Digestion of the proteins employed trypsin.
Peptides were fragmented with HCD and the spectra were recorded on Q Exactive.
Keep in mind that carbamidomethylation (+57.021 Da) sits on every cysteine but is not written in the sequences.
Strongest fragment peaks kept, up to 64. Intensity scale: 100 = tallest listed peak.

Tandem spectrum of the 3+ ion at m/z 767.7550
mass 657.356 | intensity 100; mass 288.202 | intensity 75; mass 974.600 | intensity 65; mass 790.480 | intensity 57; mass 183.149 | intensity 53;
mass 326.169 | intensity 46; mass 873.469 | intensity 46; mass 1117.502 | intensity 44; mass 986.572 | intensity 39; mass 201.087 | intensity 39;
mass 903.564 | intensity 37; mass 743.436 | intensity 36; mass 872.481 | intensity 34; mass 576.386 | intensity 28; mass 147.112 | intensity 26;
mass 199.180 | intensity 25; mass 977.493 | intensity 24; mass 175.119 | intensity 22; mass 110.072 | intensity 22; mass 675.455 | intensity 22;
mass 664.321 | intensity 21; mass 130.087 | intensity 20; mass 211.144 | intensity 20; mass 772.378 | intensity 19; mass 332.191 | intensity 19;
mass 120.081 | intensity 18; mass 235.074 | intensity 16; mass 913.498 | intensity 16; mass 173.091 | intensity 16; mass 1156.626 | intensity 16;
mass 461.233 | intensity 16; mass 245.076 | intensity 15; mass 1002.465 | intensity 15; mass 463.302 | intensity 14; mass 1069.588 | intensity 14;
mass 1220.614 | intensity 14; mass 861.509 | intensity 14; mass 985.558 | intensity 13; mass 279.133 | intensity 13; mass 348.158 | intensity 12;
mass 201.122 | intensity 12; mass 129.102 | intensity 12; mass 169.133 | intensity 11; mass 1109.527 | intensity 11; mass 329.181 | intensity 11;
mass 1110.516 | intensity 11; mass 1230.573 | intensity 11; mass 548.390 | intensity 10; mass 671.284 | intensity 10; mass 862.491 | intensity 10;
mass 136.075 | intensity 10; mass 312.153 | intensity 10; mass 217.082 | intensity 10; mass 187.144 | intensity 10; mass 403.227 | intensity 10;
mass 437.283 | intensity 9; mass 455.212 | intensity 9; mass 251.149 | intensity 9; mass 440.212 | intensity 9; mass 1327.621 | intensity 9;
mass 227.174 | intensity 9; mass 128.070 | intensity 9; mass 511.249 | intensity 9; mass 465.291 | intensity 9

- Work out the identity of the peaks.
  110.07 (immonium H) | 129.10 (y1-H2O) | 130.09 (y1-NH3) | 147.11 (y1) | 183.15 (int. PI-CO) | 199.18 (int. LL-CO) | 201.12 (y2-NH3) | 211.14 (int. PI) | 217.08 (int. TD) | 227.17 (int. LL) | 245.08 (int. DE) | 251.15 (int. LH) | 312.15 (int. DPV) | 326.17 (int. PID) | 329.18 (y6 2+) | 332.19 (y3) | 440.21 (int. PVEN) | 455.21 (int. PIDE) | 461.23 (y4) | 463.30 (b4) | 511.25 (int. PVENA) | 548.39 (a5) | 576.39 (b5) | 657.36 (y6) | 664.32 (y12 2+) | 671.28 (int. PIDETD) | 675.46 (b6) | 772.38 (y7) | 790.48 (b7) | 903.56 (b8) | 974.60 (b9) | 1002.47 (y9) | 1117.50 (y10) | 1230.57 (y11) | 1327.62 (y12)

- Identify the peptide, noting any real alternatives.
  1. VLLHLVDIAPIDETDPVENAK, fairly high, 90%

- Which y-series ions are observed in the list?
  y1, y3, y4, y6, y7, y9, y10, y11 and y12.